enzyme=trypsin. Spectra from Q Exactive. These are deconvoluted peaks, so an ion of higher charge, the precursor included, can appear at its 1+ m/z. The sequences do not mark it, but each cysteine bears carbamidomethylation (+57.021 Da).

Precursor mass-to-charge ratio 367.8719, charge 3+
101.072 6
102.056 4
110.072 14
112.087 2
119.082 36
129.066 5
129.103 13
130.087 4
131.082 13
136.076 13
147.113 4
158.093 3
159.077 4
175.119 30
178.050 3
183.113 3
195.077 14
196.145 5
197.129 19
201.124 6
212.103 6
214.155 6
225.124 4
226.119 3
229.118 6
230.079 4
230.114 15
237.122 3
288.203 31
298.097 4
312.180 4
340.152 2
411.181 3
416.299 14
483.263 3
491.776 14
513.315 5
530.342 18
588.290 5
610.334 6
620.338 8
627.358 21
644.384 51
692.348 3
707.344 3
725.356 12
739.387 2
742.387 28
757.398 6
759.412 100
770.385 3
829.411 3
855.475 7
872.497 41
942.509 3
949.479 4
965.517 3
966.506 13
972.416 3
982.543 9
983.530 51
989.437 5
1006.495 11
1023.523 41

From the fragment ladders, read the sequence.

Neutral mass 1100.594 Da (precursor m/z 367.8719, 3+).

From the C-terminus, the y series, with water plus one proton (19.018) as its origin:
y1 175.119: +156.101 = R
y2 288.203: +113.084 = L/I
y3 416.299: +128.096 = K
y4 530.342: +114.043 = N
y5 644.384: +114.042 = N
y6 759.412: +115.028 = D
y7 872.497: +113.085 = L/I
Whole peptide (MH+) minus the last y ion: 229.10 = a gap that could be Q + T

Partial sequence: (229.10 Da)LDNNKLR. Any L could be I.

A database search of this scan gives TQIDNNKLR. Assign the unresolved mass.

229.10 Da is TQ, whose residues add up to 229.106.
Its calculated mass is 1100.594 Da, and the precursor gives 1100.594.

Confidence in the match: secure, 99%
Peaks accounted for:
  175.12 y1
  288.20 y2
  416.30 y3
  530.34 y4
  644.38 y5
  759.41 y6
  872.50 y7
  230.11 b2
  158.09 y1-NH3
  513.32 y4-NH3
  627.36 y5-NH3
  742.39 y6-NH3
  855.48 y7-NH3
  982.54 y8-H2O
  983.53 y8-NH3
  491.78 y8-H2O(2+)
  212.10 b2-H2O
  201.12 internal ID-CO
  229.12 internal ID
  230.08 internal DN
  101.07 immonium Q
  112.09 immonium R-NH3